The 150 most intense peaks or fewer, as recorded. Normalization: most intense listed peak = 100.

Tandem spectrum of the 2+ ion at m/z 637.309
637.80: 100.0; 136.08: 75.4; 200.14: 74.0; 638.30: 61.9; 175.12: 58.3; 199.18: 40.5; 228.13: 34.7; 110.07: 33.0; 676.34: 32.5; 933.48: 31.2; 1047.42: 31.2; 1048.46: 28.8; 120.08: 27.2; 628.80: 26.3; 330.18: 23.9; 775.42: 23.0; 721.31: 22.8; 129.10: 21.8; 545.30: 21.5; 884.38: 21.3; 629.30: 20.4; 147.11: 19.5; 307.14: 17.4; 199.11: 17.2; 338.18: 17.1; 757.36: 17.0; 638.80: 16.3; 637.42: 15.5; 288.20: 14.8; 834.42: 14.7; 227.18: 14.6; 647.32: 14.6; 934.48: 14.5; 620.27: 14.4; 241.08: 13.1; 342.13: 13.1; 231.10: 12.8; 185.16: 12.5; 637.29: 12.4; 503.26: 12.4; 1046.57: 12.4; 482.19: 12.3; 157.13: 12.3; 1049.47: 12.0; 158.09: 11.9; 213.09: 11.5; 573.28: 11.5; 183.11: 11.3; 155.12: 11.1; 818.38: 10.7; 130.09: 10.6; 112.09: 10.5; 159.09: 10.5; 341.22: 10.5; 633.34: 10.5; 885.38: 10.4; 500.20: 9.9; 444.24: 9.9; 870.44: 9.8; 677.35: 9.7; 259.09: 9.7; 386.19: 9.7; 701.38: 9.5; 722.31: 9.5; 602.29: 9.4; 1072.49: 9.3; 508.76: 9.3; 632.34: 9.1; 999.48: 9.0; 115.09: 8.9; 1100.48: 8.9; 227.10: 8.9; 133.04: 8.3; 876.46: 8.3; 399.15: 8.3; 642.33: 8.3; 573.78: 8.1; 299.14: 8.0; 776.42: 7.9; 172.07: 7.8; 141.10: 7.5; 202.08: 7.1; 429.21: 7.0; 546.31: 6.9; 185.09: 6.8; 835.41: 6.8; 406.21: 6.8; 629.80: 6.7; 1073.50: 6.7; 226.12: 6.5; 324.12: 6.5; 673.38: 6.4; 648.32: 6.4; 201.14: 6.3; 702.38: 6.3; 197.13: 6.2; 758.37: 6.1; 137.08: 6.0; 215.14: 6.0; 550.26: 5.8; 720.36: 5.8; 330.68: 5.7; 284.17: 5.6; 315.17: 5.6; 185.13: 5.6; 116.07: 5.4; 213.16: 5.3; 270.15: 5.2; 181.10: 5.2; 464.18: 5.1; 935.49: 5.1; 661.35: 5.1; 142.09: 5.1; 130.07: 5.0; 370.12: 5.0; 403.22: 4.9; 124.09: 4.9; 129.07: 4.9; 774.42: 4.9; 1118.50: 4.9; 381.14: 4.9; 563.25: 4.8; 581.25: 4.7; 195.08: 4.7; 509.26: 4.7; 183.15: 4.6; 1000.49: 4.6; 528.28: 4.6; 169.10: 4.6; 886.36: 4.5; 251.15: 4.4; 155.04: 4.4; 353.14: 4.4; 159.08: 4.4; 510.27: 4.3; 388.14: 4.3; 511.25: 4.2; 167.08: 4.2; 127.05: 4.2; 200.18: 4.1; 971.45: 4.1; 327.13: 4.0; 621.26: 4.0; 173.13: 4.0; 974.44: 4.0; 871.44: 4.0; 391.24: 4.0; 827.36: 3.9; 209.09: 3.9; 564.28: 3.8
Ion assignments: 175.12 = y_1, 403.22 = y_3, 563.25 = y_4, 620.27 = y_5, 721.31 = y_6, 884.38 = y_7, 1047.42 = y_8, 227.18 = b_2, 158.09 = y_1-NH3, 386.19 = y_3-NH3, 199.18 = a_2, 628.80 = p-NH3²⁺, 112.09 = Imm-R-NH3, 133.04 = Imm-C(cam), 136.08 = Imm-Y, 137.08 = Imm-Y 13C, 200.18 = a_2 13C, 629.30 = p-NH3²⁺ 13C, 629.80 = p-NH3²⁺ 13C2, 722.31 = y_6 13C, 885.38 = y_7 13C
Call: LIYYTGC[+57.0215]PMR (0.99)
Elemental formula: C57H88N14O15S2 | Organism: Homo sapiens | Neutral mass: 1272.603 Da

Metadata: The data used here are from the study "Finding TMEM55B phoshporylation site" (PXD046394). Sample origin: Homo sapiens. Experimental condition: strain: U2OS; material: cells; genotype: TMEM55B wild type-GFP expression (adenovirus); treatment: sodium arsenite; dose: 300 µM; time: 2 h; extract: GFP pull-down, gel band, chymotrypsin digest. Acquisition details: instrument Orbitrap Fusion Lumos, fragmentation HCD.